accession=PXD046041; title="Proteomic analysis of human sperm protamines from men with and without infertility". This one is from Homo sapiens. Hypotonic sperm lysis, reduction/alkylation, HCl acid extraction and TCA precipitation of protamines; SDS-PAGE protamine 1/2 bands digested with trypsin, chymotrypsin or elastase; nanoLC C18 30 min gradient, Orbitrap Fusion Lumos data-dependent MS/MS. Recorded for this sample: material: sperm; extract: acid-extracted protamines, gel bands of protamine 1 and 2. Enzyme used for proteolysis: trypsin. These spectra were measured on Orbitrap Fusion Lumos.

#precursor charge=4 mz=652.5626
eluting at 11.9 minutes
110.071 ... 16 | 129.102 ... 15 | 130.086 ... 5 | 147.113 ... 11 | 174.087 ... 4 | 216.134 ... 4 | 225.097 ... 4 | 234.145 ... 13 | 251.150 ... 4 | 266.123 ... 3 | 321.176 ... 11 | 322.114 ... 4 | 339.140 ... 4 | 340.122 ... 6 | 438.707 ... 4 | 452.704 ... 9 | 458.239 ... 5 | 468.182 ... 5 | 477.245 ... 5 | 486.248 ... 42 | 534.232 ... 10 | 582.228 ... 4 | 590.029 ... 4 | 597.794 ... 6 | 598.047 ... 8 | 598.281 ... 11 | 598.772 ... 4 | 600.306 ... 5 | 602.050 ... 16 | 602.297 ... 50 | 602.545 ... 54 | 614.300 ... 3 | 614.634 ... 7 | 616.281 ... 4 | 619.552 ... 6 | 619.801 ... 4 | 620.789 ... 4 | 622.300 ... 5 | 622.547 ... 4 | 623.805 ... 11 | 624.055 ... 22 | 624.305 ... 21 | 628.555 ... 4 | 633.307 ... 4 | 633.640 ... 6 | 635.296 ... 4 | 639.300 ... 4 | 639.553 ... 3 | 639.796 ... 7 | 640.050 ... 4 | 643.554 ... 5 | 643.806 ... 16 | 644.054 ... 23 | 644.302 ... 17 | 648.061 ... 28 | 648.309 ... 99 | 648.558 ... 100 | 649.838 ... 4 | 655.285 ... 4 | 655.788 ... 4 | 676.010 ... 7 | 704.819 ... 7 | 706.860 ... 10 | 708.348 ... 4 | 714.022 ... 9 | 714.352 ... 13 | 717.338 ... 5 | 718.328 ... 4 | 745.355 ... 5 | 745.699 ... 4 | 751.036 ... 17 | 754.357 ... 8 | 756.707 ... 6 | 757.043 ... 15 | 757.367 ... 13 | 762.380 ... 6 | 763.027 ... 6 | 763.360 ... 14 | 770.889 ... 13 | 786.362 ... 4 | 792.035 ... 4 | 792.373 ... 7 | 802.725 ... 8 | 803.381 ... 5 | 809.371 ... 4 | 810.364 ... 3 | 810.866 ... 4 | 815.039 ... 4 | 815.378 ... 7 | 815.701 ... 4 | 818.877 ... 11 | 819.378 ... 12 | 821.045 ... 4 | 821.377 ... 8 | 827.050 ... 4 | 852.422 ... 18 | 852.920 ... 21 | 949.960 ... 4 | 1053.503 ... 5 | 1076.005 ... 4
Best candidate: N[Deamidated]SHQNKGHYQNVVEVREEHSSK (prob. 0.85); NSHQ[Deamidated]NKGHYQNVVEVREEHSSK (prob. 0.10)
Modifications: deamidation on N1 | Chemical formula: C108H167N37O39 | Calculated mass: 2606.2222 Da | Bond coverage: 18 of 21 | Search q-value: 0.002 | Protein's organism: Homo sapiens
Fragment assignments under the best match: 648.558 (precursor-17^4+ isotope) | 648.309 (precursor-17^4+) | 486.248 (y(8)^2+) | 648.061 (precursor-18^4+) | 624.055 (y(21)^4+ isotope) | 624.305 (y(21)^4+ 2nd isotope) | 852.920 (y(14)^2+ isotope) | 852.422 (y(14)^2+) | 110.071 (immonium H) | 602.050 (y(20)^4+) | 129.102 (y(1)-18) | 757.043 (y(19)^3+ isotope) | 763.360 (b(19)^3+ isotope) | 234.145 (y(2)) | 714.352 (y(18)^3+ isotope) | 770.889 (y(13)^2+) | 819.378 (b(14)^2+ isotope) | 623.805 (y(21)^4+) | 321.176 (y(3)) | 818.877 (b(14)^2+) | 147.113 (y(1)) | 534.232 (b(9)^2+) | 706.860 (y(12)^2+) | 452.704 (b(8)^2+) | 714.022 (y(18)^3+) | 821.377 (b(21)^3+ isotope) | 754.357 (b(13)^2+) | 792.373 (b(20)^3+ isotope) | 704.819 (b(12)^2+) | 614.634 (y(15)^3+ isotope) | 676.010 (y(17)^3+) | 763.027 (b(19)^3+) | 340.122 (b(3)) | 633.640 (y(16)^3+ isotope) | 756.707 (y(19)^3+) | 762.380 (y(13)-17^2+) | 130.086 (y(1)-17) | 477.245 (y(8)-18^2+) | 600.306 (y(10)^2+) | 468.182 (b(4)) | 458.239 (y(4)) | 717.338 (b(18)^3+) | 745.355 (b(13)-18^2+) | 821.045 (b(21)^3+) | 582.228 (b(5)) | 633.307 (y(16)^3+) | 322.114 (b(3)-18) | 810.866 (b(14)-17^2+ isotope) | 649.838 (y(11)^2+) | 792.035 (b(20)^3+) | 655.788 (b(11)^2+ isotope) | 655.285 (b(11)^2+) | 216.134 (y(2)-18) | 614.300 (y(15)^3+) | 810.364 (b(14)-17^2+)